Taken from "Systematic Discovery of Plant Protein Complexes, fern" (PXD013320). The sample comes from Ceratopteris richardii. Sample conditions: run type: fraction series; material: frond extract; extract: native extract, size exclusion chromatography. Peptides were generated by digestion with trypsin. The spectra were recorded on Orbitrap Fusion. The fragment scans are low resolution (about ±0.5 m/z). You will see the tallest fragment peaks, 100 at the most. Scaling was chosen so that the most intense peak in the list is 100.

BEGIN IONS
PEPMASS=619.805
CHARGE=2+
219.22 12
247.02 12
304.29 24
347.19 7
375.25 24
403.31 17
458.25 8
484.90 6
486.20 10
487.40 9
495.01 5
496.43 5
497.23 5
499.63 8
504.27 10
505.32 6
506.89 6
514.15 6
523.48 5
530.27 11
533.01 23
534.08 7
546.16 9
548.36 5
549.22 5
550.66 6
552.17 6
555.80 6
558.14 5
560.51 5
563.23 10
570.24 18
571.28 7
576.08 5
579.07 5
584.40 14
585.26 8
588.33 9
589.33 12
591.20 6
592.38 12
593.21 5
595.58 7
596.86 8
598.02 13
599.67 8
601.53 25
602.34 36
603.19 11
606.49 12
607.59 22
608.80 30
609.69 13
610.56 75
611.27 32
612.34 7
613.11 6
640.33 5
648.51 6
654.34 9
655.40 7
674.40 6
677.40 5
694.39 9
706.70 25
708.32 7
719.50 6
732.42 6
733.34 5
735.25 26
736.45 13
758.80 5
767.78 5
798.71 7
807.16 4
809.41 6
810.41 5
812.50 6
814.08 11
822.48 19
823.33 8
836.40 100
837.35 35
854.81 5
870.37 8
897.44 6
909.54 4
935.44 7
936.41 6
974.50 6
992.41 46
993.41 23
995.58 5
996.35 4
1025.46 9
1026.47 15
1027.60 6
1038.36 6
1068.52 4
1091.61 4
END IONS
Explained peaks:
- y3+, 347.19
- y5+, 533.01
- y7+, 735.25
- y8+, 836.40
- y9+, 935.44
- y10+, 992.41
- y11++, 570.24
- b2+, 247.02
- b3+, 304.29
- b4+, 403.31
- b5+, 504.27
- b6+, 591.20
- y4-H2O+, 458.25
- y10-H2O+, 974.50
- b5-H2O+, 486.20
- a2+, 219.22
- a4+, 375.25
- prec-H2O++, 610.56
- y5+ 13C, 534.08
- y7+ 13C, 736.45
- y8+ 13C, 837.35
Possible sequences:
1) VFGVTSDGETAR (prob. 0.99)
Cleavages seen: 8 of 11
Taxon: Ceratopteris richardii
Precursor neutral mass: 1237.595 Da
Residues whose order the peaks leave open: G8-E9, T10-R12